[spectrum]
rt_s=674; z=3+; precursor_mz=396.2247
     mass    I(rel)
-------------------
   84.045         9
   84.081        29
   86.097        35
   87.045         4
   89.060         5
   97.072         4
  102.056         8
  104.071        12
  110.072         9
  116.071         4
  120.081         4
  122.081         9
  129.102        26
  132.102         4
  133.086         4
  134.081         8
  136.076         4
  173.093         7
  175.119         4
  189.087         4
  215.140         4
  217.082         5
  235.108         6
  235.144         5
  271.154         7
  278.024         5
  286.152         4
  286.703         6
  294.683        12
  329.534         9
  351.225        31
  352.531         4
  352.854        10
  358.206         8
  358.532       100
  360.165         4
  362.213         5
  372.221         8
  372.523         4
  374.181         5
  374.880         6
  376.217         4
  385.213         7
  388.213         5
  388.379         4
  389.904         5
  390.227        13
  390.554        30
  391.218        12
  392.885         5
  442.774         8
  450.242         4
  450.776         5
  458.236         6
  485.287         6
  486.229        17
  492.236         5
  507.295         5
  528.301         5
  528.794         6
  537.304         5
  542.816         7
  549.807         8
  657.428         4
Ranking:
* AEREERKRL - more likely than not
Neutral mass: 1185.652 Da
What each peak is: E-H2O immonium at 84.045 | K-NH3 immonium at 84.081 | L/I immonium at 86.097 | E immonium at 102.056 | y1 at 132.102 | a2 at 173.093 | b4-NH3^2 at 235.108 | y4^2 at 286.703 | y7^3 at 329.534 | y5^2 at 351.225 | p-H2O^3 at 390.227 | p-NH3^3 at 390.554 | b7^2 at 450.242 | a4 at 458.236 | y7-NH3^2 at 485.287 | b4 at 486.229 | y8-NH3^2 at 549.807

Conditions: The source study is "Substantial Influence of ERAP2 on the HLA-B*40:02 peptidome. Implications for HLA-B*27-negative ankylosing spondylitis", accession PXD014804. In terms of species, the sample is from Homo sapiens. Conditions of this sample: strain: HMy2.C1R transfected with HLA-B*40:02; material: B lymphoblastoid cells; extract: HLA class I-bound peptides (W6/32 immunoaffinity, acid elution). Protease digestion: not performed. Fragmentation: HCD; instrument: Q Exactive.